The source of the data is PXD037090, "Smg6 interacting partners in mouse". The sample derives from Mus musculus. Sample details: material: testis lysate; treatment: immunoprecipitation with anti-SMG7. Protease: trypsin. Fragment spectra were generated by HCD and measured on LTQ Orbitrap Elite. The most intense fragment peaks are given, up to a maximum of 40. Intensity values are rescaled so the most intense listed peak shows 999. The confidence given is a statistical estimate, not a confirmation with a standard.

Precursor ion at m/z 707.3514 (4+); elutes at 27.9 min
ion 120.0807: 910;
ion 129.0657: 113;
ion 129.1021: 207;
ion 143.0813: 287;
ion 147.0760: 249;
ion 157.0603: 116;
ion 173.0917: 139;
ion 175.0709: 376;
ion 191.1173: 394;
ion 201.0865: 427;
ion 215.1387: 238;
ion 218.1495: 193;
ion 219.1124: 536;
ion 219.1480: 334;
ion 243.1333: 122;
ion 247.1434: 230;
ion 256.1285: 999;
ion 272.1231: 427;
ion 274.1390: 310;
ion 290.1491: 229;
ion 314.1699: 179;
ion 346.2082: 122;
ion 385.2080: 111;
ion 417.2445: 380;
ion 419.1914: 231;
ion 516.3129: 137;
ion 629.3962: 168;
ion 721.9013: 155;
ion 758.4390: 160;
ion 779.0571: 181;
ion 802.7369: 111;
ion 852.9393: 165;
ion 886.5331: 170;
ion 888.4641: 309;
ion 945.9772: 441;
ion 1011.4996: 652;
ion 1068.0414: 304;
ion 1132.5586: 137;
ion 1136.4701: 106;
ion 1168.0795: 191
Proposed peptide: SSVFAAEIMDAFDRSPTDKELVAQAK - firm
Modified residues: none | Molecular formula: C123H196N32O42S | Theoretical neutral mass: 2825.3906 Da | Error: -5.0 ppm | Intensity explained: 98% | Cleavages seen: 18 of 25 | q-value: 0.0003 | Protein: Bcl-2-related ovarian killer protein (Bok, O35425) | Organism: Mus musculus | Precursor neutral mass: 2825.376 Da
Identified fragments: 218.1495 y2+ | 346.2082 y3+ | 417.2445 y4+ | 516.3129 y5+ | 629.3962 y6+ | 758.4390 y7+ | 886.5331 y8+ | 721.9013 y13++ | 852.9393 y15++ | 888.4641 y16++ | 945.9772 y17++ | 1011.4996 y18++ | 1068.0414 y19++ | 1132.5586 y20++ | 1168.0795 y21++ | 779.0571 y21+++ | 802.7369 y22+++ | 175.0709 b2+ | 274.1390 b3+ | 129.1021 y1-H2O+ | 157.0603 b2-H2O+ | 256.1285 b3-H2O+ | 147.0760 a2+ | 143.0813 int(AA) | 173.0917 int(AE-CO) | 191.1173 int(FA-CO) | 201.0865 int(AE) | 215.1387 int(EI-CO) | 219.1124 int(FA) | 219.1480 int(VF-CO) | 243.1333 int(EI) | 247.1434 int(VF) | 272.1231 int(AAE) | 290.1491 int(FAA) | 314.1699 int(AEI) | 385.2080 int(AAEI) | 419.1914 int(FAAE) | 120.0807 imm(F)